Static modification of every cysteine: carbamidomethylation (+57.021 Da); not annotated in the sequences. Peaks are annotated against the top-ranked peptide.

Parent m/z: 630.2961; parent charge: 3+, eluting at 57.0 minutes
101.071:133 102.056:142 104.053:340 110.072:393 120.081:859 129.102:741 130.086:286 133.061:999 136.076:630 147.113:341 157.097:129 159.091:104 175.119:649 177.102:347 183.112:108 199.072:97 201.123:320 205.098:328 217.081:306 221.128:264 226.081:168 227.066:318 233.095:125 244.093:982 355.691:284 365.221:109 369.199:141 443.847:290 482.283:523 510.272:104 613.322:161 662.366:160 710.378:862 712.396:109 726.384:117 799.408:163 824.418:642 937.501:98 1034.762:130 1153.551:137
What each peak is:
175.12	y1 +R
369.20	y3 +GH
482.28	y4 +L
613.32	y5 +M
710.38	y6 +P
355.69	y6^2
824.42	y7 +N
937.50	y8 +I
244.09	b2 +DQ
226.08	b2-H2O
227.07	b2-NH3
183.11	int LS-H2O
199.07	int SE-H2O
201.12	int LS
205.10	int MT-CO
217.08	int SE
233.10	int MT
101.07	imm(Q)
102.06	imm(E)
104.05	imm(M)
110.07	imm(H)
Best candidate: DQMTM(ox)LSEINPMLGHR
How sure: moderate
Next best: DQM(ox)TMLSEINPMLGHR, very weak
Neutral mass: 1887.866 Da

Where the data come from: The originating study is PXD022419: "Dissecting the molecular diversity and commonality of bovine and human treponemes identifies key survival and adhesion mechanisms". The sample: material: cell pellet. The digesting enzyme was trypsin. Recorded on Q Exactive.